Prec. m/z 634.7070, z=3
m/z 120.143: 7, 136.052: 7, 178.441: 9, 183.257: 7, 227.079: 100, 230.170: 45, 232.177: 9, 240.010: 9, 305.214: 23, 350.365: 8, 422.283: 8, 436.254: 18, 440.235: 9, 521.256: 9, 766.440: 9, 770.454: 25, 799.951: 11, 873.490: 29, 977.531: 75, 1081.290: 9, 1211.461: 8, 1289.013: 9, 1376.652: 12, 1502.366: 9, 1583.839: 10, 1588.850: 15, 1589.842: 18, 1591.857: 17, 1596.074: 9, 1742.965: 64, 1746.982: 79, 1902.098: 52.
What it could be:
* (+304.21)-MGK(+304.21)PNNGGSK(+304.21) (confidence 90%)
Modified residues: a TMTpro tag on the N-terminus, a TMTpro tag on K3 and a TMTpro tag on K10
Calculated monoisotopic mass: 1901.0975 Da
Mass error: +0.9 ppm
Matched intensity: 24%
Bond coverage: 3 of 9
Precursor neutral mass: 1901.099 Da
Order not fixed by the main ion series: G2-K3, P4-N5, N6-K10
Peak labels: [(305.214, "whole tag"), (436.254, "b1"), (766.440, "y5"), (977.531, "y7"), (1902.098, "precursor")]

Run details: Proteolysis was carried out with trypsin. Measurements were performed with Orbitrap Exploris 480 as the instrument. Fragment peaks have been charge-reduced to 1+ wherever their charge could be determined.